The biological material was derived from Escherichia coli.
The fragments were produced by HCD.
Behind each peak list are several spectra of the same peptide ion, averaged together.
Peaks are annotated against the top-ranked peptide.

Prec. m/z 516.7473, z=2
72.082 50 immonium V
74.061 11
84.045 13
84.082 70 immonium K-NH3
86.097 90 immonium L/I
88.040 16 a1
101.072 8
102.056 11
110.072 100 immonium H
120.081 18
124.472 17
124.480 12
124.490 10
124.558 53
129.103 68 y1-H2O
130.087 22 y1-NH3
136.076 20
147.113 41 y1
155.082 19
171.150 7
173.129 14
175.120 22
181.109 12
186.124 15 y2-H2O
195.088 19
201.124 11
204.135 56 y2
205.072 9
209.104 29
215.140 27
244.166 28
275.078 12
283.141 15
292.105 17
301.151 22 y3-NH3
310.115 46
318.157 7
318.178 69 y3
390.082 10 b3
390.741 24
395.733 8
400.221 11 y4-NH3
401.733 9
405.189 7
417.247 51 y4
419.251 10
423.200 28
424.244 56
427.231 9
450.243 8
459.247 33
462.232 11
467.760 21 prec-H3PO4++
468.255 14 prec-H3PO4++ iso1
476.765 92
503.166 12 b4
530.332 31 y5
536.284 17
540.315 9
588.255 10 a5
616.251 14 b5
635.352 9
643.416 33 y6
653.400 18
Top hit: DGH(+79.97)LIVNGK
Assignment confidence: 99%
Mods: phosphorylation on H3
Chemical formula: C41H70N13O16P
Protein: Glyceraldehyde-3-phosphate dehydrogenase A (gapA, P0A9B2)
Protein's organism: Escherichia coli
Order taken from the database: D1-H3